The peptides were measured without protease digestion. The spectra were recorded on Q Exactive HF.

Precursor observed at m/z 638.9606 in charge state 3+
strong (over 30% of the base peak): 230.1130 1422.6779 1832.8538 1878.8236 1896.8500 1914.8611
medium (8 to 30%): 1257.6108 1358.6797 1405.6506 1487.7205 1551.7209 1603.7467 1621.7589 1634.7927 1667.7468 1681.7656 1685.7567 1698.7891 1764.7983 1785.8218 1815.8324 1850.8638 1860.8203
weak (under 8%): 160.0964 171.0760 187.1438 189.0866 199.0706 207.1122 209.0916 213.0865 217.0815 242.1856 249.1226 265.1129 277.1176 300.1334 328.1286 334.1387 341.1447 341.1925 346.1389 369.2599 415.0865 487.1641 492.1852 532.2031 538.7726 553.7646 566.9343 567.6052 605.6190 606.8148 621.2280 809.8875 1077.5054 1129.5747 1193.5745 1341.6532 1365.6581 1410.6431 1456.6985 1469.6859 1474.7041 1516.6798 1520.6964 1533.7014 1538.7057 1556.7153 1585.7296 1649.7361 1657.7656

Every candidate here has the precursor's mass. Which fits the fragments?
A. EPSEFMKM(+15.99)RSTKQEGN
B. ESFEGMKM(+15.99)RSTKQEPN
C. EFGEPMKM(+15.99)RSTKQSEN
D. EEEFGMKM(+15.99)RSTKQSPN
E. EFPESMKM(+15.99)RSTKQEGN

Answer: B (ESFEGMKM(+15.99)RSTKQEPN).

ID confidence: almost certain
Annotation:
y2+	230.1130
y9++	553.7646
y11+	1365.6581
y12+	1422.6779
y13+	1551.7209
y14+	1698.7891
y14+++	566.9343
y15+	1785.8218
b2+	217.0815
b13+	1556.7153
b14+	1685.7567
y2-NH3+	213.0865
y3-H2O+	341.1447
y12-CH4SO+	1358.6797
y12-NH3+	1405.6506
y13-CH4SO+	1487.7205
y13-H2O+	1533.7014
y14-CH4SO+	1634.7927
y14-NH3+	1681.7656
b2-H2O+	199.0706
b3-H2O+	346.1389
b5-H2O+	532.2031
b12-H2O+	1410.6431
b13-H2O+	1538.7057
b14-CH4SO+	1621.7589
b14-H2O+	1667.7468
b15-H2O+	1764.7983
a2+	189.0866
a14+	1657.7656
parent+	1914.8611
int. FEG	334.1387